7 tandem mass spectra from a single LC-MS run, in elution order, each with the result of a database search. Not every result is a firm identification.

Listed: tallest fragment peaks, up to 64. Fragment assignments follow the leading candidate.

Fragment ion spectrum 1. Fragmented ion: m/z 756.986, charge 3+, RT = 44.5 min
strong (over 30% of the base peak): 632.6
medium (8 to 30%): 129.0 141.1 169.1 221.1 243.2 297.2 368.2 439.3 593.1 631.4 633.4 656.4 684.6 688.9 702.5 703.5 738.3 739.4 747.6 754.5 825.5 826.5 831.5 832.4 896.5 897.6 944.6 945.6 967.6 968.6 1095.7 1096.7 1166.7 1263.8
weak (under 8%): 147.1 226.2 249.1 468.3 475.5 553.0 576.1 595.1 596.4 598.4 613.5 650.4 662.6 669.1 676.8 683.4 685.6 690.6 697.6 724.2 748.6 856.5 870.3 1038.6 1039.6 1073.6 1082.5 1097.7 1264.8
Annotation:
147.1	y1 +K
631.4	y6
702.5	y7 +A
831.5	y8 +E
944.6	y9 +I
1073.6	y10 +E
1082.5	b10
598.4	b11++ +L
613.5	y6-H2O
832.4	y8 iso1
Best candidate: SC(cam)C(cam)GESADTNLEIEAPENGSK at M+1
Confidence: 0.90
Next best: nothing close
Backbone bonds with an ion: 7 of 20 | Protein: IMC sub-compartment protein ISP2 (ISP2, A0A125YYN0) | Observed mass: 2267.936 Da (M+1 peak) | Residues whose order the peaks leave open: S1-N10, P16-S20

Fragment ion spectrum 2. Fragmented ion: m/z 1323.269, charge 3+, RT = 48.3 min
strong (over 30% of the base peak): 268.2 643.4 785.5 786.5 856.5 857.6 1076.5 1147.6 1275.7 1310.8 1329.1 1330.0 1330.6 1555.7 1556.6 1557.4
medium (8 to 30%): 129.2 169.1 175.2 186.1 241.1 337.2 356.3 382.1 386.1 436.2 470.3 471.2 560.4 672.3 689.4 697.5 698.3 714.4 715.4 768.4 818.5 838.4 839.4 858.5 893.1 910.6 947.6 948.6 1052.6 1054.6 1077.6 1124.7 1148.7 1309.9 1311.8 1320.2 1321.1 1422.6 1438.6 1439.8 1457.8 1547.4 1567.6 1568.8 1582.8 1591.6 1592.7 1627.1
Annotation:
175.2	y1 +R
560.4	y4 +EQK
689.4	y5 +E
818.5	y6 +E
947.6	y7 +E
1076.5	y8 +E
1147.6	y9 +A
1275.7	y10 +Q
1329.1	y23++
1422.6	y25++ +SV
948.6	y25+++
1457.8	y26++ +A
1555.7	y28++ +PV
1591.6	y29++ +A
1627.1	y30++ +A
186.1	b2 +GK
643.4	b6
714.4	b7 +A
785.5	b8 +A
856.5	b9 +A
1052.6	b11 +PV
1309.9	b14 +ASV
672.3	y5-NH3
1320.2	y23-H2O++
169.1	b2-NH3
697.5	b7-NH3
838.4	b9-H2O
839.4	b9-NH3
768.4	b8-NH3 or b16++
857.6	b9 iso1
1077.6	y8 iso1
1148.7	y9 iso1
Best candidate: GKEEQAAAAPVASVPEEN(deam)SASSATDEYQAEEEEEQKR at M+2
Confidence: 0.75
Next best: GKEEQAAAAPVASVPEENSASSATDEYQAEEEEEQKR at M+3 (prob. 0.10); GKEEQAAAAPVASVPEENSASSATDEYQ(deam)AEEEEEQKR at M+2 (prob. 0.05)
Deamidation and a 13C precursor both add about 1 Da.
Protein: Signal peptidase complex subunit 2 (TGME49_229030, S8GKQ0) | Observed mass: 3966.785 Da (M+2 peak)

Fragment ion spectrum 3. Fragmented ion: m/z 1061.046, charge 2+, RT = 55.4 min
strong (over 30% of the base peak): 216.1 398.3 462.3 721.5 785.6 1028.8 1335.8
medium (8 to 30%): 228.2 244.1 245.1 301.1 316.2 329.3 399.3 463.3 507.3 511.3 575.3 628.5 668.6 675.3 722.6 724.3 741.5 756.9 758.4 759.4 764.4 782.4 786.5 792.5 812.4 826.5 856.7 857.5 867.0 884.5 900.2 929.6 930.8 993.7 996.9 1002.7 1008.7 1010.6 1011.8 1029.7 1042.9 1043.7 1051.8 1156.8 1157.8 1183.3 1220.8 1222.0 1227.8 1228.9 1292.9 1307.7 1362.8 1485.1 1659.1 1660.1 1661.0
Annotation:
462.3	y4
575.3	y5 +L
785.6	y7 +PL
856.7	y8 +A
993.7	y9 +H
1220.8	y12 +GAV
1362.8	y14 +AA
216.1	b2 +TN
329.3	b3 +L
758.4	b7
1335.8	b14
668.6	b14++
1659.1	b17 +PLL
741.5	b7-NH3
812.4	b8-NH3
301.1	a3
1051.8	prec-H2O++
463.3	y4 iso1
786.5	y7 iso1
1660.1	b17 iso1
Best candidate: TNLNEGEAAGAVHAPLLPM(ox)AK at M+1
Confidence: 0.99
Next best: nothing close
Backbone bonds with an ion: 9 of 20 | Protein: DnaJ family Sec63 protein (TGME49_260630, S8F1F1) | Observed mass: 2120.077 Da (M+1 peak) | Residues whose order the peaks leave open: T1-N2, N4-E7, G10-V12, P15-L16, P18-K21

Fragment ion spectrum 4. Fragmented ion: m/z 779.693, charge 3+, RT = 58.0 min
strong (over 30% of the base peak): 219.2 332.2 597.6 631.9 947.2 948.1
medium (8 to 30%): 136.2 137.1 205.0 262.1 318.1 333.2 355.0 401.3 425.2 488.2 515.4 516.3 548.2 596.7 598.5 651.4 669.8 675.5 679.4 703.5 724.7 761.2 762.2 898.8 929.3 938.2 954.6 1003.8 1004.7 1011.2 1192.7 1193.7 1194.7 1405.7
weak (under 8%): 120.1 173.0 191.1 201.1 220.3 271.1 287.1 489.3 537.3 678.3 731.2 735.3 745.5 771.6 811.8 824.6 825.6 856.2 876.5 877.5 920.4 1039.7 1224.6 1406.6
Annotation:
401.3	y3 +PER
488.2	y4 +S
651.4	y5 +Y
1405.7	y13
703.5	y13++
761.2	y14++ +N(deam)
898.8	y17++ +SST
947.2	y18++ +P
1003.8	y19++ +L
219.2	b2 +AF
332.2	b3 +L
287.1	y2-NH3
191.1	a2
120.1	Imm-F
136.2	Imm-Y
489.3	y4 iso1
1406.6	y13 iso1
Best candidate: AFLLPSSTN(deam)GSGEESAHYSPER
Confidence: 0.45
Next best: nothing close
Observed mass: 2336.057 Da

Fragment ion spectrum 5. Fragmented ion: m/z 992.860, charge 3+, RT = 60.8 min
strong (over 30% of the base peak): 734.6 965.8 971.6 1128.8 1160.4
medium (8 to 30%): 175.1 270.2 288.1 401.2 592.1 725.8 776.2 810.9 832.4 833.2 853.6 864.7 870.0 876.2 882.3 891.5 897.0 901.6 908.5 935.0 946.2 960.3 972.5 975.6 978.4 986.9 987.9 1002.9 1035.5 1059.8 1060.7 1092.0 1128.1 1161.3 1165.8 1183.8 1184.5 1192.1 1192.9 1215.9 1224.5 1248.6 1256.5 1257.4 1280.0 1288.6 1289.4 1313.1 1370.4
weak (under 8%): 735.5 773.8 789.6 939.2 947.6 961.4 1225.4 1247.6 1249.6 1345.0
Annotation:
592.1	y10++
734.6	y13++ +PST
864.7	y15++ +IM(ox)
978.4	y17++ +QV
1092.0	y19++ +NL
1160.4	y20++ +H
773.8	y20+++
1224.5	y21++ +Q
1288.6	y22++ +Q
1345.0	y23++ +I
288.1	b3 +SSI
401.2	b4 +I
908.5	b8
1248.6	b11 +LQV
946.2	b17++
270.2	b3-H2O
175.1	y1 or b2
986.9	prec-H2O+++
1249.6	b11 iso1
Best candidate: SSIIQQHNLQVIM(ox)PSTPANTFHALRR at M+1
Confidence: 0.60
Next best: SSIIQQHNLQVIM(ox)PSTPAN(deam)TFHALRR (prob. 0.30); SSIIQQHNLQ(deam)VIM(ox)PSTPANTFHALRR (prob. 0.10)
Deamidation and a 13C precursor both add about 1 Da.
Protein: 2-oxoglutarate dehydrogenase, mitochondrial (TGME49_244200, S8F732) | Observed mass: 2975.558 Da (M+1 peak)

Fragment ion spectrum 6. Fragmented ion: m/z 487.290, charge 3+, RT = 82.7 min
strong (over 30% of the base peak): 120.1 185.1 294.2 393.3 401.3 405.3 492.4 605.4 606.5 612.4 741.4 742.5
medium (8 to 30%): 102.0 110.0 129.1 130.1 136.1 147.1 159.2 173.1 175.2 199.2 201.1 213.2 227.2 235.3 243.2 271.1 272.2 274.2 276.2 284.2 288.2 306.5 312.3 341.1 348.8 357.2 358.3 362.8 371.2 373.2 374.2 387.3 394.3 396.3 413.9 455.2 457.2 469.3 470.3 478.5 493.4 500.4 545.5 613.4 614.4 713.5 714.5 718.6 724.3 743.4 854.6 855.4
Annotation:
147.1	y1 +K
294.2	y2 +F
393.3	y3 +V
492.4	y4 +V
605.4	y5 +L
718.6	y6 +L
288.2	b2 +MR
401.3	b3 +L
612.4	b5 +PN
741.4	b6 +E
371.2	b6++
854.6	b7 +L
129.1	y1-H2O
120.1	Imm-F
394.3	y3 iso1
493.4	y4 iso1
606.5	y5 iso1
613.4	b5 iso1
742.5	b6 iso1
855.4	b7 iso1
Best candidate: MRLPNELLVVFK at M+1
Confidence: 0.99
Next best: nothing close
Backbone bonds with an ion: 9 of 11 | Protein: Myosin H (TGME49_243250, A0A125YQD4) | Observed mass: 1458.848 Da (M+1 peak) | Residues whose order the peaks leave open: M1-R2, P4-N5

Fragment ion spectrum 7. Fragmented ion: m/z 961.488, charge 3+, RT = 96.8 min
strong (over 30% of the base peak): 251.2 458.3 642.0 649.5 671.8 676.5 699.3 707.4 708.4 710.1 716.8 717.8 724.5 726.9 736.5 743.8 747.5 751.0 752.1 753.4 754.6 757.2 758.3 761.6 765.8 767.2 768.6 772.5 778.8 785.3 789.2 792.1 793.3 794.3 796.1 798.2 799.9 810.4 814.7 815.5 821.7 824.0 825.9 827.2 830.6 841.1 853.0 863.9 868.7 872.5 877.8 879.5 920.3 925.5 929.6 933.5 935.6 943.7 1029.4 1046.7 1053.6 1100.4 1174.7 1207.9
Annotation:
676.5	y6
933.5	y8 +QE
1046.7	y9 +L
1174.7	y10 +Q
767.2	y14++
Best candidate: LQSM(ox)TETIQSLTTSVAQLQEISDVSR at M+1
Confidence: 0.55
Next best: nothing close
Observed mass: 2881.442 Da (M+1 peak)

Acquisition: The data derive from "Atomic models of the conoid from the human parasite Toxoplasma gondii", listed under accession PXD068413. Species of origin: Toxoplasma gondii. Proteolysis was carried out with trypsin. Acquisition was done on Orbitrap Eclipse. Low-resolution MS/MS; allow 0.5 m/z on fragment masses.